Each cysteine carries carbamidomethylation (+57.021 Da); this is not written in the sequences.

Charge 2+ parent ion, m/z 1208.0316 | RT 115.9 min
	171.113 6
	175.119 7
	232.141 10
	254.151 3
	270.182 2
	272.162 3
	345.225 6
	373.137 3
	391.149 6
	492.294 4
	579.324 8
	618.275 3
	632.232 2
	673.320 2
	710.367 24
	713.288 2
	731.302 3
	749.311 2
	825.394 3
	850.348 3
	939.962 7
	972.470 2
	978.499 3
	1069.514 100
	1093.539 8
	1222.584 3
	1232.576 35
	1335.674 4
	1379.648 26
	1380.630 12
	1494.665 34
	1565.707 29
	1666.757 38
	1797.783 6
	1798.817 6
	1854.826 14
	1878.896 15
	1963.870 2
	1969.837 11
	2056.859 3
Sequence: AVTSSDGMTADFYPFDMSFLGR [very strong]
Modifications: none; Molecular formula: C107H155N25O35S2; Precursor error: -3.0 ppm; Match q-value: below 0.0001; Protein: GMP synthase [glutamine-hydrolyzing] (guaA, A0ABX6ECS8); Neutral mass: 2414.049 Da; Order not fixed by the main ion series: A1-V2
Annotated peaks: 1069.514 [y9] | 1666.757 [y14] | 1232.576 [y10] | 1494.665 [y12] | 1565.707 [y13] | 1379.648 [y11] | 710.367 [y6] | 1854.826 [y16] | 1969.837 [y17] | 232.141 [y2] | 579.324 [y5] | 175.119 [y1] | 1797.783 [y15] | 345.225 [y3] | 171.113 [b2] | 391.149 [int. TSSD] | 492.294 [y4] | 825.394 [y7] | 731.302 [b8-H2O] | 618.275 [b7] | 254.151 [b3-H2O] | 2056.859 [y18] | 272.162 [b3] | 749.311 [b8] | 972.470 [y8]

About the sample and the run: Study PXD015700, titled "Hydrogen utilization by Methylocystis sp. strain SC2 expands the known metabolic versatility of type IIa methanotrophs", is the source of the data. Organism of origin: Methylocystis hydrogenophila. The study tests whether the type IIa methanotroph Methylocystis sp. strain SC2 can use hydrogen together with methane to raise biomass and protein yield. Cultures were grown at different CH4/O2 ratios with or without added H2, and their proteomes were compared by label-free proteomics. Proteins were digested with trypsin. These spectra were measured on Q Exactive.